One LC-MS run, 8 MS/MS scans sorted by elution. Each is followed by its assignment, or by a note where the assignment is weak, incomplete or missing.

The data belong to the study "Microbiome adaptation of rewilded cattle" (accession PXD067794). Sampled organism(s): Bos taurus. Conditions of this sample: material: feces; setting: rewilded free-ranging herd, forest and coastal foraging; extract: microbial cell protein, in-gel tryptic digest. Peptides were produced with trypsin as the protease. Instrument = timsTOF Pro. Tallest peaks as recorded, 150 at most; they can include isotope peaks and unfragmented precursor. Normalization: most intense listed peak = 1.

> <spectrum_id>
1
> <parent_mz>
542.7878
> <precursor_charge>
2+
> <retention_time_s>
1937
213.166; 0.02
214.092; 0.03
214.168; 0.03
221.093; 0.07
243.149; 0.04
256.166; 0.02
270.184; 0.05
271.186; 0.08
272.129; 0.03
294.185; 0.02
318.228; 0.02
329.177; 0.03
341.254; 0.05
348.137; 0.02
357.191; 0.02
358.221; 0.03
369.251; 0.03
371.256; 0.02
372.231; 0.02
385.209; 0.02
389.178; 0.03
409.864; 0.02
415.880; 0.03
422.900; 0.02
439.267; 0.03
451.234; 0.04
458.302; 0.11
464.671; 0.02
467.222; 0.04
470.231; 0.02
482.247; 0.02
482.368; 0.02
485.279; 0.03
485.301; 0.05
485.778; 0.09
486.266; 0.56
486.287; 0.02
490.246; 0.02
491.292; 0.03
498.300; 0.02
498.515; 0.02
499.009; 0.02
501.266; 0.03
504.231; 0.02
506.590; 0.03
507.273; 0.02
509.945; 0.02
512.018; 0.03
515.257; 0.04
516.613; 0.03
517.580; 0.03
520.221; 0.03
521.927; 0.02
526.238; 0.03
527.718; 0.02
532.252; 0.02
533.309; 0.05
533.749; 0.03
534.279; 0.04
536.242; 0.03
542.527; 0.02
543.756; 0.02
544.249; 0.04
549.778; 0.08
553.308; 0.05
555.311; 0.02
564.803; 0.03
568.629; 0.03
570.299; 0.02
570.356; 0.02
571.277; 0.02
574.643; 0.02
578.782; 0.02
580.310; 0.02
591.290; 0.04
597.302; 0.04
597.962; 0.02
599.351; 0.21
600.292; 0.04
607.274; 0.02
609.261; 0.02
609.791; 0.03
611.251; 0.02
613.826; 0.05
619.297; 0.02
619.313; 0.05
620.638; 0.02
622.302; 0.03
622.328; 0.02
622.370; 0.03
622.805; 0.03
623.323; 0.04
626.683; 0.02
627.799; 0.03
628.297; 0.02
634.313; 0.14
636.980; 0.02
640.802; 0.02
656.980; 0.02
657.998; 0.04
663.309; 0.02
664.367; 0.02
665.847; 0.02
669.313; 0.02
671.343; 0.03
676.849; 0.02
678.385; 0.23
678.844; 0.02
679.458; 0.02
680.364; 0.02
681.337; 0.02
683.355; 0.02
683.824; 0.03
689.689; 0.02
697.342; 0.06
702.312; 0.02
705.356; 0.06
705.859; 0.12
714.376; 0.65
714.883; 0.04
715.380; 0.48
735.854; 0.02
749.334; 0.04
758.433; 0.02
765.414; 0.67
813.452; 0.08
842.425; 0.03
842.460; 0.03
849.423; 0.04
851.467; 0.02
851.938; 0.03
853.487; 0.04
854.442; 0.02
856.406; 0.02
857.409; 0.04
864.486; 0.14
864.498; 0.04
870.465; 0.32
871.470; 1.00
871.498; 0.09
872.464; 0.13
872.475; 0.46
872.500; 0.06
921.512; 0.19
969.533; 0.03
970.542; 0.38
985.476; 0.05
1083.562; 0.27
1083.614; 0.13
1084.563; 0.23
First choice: YGVSGYPTLK 80%
Fragment annotation: y7+ at 765.414 | y6+ at 678.385 | y9+ at 921.512 | y8+ at 864.486 | y4+ at 458.302 | b2+ at 221.093 | precursor-NH3++ at 534.279 | b4-H2O+ at 389.178 | b6-H2O+ at 609.261

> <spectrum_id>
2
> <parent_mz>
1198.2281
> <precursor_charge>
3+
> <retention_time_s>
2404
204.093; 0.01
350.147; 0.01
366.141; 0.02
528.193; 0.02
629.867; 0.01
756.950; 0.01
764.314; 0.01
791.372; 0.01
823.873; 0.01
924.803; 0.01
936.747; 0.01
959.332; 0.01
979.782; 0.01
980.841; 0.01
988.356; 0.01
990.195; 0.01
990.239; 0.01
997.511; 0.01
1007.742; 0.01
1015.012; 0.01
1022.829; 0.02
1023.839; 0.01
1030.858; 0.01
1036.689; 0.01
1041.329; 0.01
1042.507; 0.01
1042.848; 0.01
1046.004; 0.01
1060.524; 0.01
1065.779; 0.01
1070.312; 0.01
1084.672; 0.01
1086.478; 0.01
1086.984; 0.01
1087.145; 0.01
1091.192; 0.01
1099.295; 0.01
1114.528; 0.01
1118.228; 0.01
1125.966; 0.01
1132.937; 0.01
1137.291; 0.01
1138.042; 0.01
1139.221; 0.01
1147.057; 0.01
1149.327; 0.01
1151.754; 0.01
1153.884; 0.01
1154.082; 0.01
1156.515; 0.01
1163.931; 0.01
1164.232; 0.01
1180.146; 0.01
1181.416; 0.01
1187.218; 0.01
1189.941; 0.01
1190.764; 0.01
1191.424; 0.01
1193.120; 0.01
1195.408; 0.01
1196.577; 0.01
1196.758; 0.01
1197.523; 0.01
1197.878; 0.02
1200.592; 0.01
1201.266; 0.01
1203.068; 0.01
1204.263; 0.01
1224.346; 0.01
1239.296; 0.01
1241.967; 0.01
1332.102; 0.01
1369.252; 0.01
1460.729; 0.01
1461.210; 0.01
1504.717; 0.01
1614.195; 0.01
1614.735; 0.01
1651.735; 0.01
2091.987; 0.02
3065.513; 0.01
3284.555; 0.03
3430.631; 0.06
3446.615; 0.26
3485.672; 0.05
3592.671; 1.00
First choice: no confident match

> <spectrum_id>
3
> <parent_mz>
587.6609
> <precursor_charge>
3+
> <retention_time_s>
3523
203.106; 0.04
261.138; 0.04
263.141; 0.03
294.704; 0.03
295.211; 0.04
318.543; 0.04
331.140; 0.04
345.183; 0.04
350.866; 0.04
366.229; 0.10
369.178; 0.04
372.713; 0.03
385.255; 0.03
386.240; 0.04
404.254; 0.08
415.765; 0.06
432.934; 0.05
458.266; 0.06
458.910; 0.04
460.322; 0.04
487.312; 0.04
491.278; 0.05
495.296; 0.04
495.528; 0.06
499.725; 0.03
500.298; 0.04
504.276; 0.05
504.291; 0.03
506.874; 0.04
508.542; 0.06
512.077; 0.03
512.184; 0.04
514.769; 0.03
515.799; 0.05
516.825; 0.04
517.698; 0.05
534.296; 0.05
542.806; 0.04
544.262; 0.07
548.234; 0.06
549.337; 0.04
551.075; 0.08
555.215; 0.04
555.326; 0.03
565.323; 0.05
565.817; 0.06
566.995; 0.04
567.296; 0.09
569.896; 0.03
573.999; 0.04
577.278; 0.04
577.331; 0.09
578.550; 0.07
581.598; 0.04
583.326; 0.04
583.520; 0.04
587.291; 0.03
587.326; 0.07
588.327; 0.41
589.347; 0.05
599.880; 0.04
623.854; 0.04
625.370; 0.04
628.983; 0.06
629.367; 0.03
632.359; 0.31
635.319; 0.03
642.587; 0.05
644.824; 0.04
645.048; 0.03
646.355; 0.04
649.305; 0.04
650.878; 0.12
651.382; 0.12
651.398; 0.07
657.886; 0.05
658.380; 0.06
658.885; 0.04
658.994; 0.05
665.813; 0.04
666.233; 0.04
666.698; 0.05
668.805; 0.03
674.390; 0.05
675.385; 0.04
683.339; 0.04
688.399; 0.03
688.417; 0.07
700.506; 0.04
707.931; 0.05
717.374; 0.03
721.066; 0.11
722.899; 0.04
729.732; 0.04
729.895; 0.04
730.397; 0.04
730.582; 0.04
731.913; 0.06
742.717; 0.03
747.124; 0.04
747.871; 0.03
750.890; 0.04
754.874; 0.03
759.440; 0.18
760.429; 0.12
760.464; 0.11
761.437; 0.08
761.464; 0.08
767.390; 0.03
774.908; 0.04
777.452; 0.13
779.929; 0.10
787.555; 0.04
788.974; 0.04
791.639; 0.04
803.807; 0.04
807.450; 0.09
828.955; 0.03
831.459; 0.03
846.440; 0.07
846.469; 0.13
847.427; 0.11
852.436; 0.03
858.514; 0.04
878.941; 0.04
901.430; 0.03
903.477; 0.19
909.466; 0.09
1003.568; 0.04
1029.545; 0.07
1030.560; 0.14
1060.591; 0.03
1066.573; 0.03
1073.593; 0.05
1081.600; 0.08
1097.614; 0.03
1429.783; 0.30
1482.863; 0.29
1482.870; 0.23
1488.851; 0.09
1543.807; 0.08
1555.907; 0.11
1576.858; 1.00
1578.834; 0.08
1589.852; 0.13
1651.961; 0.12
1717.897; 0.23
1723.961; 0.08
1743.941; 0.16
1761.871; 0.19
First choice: not identified

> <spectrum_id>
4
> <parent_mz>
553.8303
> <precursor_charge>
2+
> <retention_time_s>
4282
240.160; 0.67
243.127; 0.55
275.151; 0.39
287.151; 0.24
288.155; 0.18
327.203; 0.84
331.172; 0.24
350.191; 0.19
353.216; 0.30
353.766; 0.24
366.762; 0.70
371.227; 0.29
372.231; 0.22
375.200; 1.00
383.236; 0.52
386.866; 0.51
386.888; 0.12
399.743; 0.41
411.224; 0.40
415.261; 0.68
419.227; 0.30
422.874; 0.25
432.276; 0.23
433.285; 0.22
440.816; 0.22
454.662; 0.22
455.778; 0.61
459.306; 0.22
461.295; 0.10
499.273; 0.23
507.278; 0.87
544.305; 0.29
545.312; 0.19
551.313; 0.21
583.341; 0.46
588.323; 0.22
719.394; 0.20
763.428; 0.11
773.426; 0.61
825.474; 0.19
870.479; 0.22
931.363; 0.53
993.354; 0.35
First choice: unidentified

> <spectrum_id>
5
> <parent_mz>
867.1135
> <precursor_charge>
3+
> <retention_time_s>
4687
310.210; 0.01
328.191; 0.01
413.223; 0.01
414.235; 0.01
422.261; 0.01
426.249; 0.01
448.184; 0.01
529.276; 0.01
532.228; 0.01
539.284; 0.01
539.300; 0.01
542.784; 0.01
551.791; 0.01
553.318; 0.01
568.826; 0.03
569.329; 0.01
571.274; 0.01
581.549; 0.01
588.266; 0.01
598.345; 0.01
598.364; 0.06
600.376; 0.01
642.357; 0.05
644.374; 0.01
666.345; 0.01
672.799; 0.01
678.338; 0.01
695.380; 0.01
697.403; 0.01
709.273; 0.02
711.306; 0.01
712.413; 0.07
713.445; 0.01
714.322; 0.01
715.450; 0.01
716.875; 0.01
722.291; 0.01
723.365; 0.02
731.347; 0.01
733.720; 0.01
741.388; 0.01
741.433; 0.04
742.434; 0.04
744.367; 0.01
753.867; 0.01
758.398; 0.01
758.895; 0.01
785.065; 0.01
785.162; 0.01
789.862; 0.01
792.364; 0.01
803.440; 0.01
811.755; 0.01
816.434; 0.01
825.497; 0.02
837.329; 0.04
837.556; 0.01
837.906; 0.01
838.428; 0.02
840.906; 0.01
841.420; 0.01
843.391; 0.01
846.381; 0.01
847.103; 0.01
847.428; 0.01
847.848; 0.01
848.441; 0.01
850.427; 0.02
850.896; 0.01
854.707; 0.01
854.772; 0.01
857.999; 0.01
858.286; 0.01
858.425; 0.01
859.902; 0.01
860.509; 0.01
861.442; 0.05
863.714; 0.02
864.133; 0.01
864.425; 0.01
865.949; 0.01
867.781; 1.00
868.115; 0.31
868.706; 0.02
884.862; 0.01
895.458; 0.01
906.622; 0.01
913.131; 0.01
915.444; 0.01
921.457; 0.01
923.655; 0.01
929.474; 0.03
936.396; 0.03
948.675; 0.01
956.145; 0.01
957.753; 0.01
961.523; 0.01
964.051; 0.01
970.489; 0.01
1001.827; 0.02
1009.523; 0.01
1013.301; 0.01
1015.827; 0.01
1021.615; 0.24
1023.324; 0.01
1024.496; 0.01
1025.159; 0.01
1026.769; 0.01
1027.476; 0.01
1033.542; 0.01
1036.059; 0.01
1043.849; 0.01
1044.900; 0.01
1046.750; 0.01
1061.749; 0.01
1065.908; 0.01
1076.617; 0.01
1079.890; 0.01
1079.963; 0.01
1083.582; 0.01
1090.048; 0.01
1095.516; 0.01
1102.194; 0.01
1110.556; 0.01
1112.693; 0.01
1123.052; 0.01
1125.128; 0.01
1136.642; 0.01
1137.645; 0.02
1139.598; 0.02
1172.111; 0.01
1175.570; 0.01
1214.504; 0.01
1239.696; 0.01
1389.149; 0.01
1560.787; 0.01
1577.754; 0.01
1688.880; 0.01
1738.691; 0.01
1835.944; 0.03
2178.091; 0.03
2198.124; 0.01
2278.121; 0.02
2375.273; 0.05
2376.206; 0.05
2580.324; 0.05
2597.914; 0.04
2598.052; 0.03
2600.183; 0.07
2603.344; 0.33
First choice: (pyro)-QLPVLDDFKTQVREYYFAEVR 35%
Fragment annotation: precursor-NH3+++ at 861.442 | y14+ at 1835.944 | y18++ at 1139.598 | y18+ at 2278.121 | y17++ at 1090.048 | y13+ at 1688.880 | y10++ at 666.345 | y16-H2O++ at 1024.496 | y12+ at 1560.787

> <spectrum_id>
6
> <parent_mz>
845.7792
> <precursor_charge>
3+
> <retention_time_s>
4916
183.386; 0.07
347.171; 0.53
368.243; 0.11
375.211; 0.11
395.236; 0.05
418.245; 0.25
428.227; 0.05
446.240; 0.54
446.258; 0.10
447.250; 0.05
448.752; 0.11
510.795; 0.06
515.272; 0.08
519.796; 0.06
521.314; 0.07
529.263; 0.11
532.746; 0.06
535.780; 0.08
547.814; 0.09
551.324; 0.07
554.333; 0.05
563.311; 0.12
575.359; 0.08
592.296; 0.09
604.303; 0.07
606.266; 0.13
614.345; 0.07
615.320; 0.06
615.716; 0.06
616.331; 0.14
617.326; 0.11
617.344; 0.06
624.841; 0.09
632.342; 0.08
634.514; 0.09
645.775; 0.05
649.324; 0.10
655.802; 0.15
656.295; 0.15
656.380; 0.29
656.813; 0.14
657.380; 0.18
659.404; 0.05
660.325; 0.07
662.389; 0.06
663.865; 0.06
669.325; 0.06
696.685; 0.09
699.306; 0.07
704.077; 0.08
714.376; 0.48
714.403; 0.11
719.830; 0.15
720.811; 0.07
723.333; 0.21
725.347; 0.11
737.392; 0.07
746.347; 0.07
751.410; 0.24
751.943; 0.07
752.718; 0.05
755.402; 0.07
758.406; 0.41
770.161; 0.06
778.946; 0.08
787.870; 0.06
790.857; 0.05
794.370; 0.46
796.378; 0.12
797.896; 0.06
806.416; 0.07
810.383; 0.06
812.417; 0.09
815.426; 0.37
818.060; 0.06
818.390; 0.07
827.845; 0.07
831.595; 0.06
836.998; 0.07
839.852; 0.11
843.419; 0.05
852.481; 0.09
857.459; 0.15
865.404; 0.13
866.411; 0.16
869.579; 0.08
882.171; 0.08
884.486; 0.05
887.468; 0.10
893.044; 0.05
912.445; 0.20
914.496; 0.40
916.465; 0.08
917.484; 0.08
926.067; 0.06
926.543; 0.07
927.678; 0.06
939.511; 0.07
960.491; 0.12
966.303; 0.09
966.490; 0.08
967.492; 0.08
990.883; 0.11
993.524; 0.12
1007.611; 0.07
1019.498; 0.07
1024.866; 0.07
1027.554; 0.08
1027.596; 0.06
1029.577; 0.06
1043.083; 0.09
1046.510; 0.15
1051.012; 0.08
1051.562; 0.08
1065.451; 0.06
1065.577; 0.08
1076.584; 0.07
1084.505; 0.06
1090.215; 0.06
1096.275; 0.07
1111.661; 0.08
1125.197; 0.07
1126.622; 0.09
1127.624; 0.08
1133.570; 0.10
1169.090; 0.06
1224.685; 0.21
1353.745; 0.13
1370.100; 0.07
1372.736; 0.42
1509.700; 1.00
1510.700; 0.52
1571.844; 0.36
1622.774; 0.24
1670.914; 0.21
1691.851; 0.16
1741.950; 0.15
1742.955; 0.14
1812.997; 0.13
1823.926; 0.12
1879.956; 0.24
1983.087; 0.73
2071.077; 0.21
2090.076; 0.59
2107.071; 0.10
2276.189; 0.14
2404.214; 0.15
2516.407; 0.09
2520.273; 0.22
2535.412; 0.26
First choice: unidentified

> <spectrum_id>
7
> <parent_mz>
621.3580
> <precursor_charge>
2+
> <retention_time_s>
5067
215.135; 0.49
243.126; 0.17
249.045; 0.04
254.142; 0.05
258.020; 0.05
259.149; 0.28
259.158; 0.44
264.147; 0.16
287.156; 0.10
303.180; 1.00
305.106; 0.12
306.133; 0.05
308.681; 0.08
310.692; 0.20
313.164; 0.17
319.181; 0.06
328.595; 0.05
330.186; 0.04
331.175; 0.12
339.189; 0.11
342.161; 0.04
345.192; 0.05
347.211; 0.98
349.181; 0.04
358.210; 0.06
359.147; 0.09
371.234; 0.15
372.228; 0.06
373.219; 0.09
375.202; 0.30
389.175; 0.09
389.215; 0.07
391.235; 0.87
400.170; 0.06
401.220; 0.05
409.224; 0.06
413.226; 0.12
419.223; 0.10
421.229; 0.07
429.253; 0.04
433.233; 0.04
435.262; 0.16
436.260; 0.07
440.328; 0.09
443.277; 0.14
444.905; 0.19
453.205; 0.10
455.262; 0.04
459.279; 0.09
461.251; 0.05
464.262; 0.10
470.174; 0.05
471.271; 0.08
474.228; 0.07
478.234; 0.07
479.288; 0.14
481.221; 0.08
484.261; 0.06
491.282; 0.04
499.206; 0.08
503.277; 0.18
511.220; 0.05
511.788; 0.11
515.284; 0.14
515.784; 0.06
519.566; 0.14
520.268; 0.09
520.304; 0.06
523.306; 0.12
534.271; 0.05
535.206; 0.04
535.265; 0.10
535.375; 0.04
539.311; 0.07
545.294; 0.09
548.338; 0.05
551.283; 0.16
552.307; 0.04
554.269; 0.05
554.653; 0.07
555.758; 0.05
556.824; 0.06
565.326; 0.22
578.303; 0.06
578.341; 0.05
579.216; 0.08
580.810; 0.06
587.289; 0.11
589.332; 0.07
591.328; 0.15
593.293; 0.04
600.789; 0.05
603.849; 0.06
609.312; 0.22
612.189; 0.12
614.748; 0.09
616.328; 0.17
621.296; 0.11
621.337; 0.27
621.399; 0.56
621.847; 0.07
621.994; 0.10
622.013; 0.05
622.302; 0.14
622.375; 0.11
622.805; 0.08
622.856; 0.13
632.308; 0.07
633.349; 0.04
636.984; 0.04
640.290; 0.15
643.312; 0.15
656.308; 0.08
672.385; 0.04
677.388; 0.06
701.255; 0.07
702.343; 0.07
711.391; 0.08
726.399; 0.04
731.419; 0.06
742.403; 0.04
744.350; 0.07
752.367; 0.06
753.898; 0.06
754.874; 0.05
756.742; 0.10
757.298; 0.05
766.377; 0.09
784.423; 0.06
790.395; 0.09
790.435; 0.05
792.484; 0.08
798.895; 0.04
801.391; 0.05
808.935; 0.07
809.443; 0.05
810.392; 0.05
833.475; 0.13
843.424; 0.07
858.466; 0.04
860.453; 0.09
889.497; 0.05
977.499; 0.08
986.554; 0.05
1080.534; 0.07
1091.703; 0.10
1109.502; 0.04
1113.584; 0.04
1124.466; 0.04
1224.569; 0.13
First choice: no confident match

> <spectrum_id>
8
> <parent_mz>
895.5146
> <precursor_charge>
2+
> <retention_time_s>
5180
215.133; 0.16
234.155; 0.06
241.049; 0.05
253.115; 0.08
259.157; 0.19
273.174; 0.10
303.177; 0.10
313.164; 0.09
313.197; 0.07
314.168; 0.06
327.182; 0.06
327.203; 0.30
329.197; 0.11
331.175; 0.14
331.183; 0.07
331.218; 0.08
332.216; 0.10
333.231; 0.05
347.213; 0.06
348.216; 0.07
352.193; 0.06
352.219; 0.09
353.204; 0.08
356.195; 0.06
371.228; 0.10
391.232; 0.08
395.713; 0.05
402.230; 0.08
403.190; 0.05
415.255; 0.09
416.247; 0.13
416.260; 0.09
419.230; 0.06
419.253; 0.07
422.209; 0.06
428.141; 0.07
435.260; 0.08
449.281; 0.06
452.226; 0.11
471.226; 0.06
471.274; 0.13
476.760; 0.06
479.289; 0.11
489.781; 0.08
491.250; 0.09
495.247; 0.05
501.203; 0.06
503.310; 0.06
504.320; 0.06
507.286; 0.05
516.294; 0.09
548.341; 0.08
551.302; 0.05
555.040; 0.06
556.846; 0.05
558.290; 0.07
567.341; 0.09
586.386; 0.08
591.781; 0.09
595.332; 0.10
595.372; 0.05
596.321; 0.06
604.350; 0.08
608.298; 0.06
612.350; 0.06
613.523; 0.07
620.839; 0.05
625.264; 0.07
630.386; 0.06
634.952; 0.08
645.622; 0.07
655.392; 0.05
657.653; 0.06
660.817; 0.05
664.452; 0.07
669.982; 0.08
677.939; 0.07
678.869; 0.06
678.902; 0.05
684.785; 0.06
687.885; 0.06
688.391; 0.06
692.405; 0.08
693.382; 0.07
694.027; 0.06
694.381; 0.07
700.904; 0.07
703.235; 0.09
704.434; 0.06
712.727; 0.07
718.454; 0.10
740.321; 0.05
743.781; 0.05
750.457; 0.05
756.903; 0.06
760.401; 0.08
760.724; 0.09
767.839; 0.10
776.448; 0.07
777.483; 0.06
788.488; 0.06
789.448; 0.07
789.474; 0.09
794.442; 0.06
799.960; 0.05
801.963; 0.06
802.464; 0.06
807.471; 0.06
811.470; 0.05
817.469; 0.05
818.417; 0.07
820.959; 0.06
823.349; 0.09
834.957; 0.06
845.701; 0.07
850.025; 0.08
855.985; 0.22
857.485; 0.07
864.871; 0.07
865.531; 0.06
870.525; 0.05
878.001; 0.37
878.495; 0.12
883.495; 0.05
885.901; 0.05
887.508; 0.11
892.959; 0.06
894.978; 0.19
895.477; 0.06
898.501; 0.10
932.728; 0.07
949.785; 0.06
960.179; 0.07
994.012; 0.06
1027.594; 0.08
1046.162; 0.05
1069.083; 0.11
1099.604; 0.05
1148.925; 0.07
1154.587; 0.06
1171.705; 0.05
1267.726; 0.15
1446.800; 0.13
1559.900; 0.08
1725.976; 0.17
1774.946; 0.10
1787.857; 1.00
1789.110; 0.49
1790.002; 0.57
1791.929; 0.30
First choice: no confident match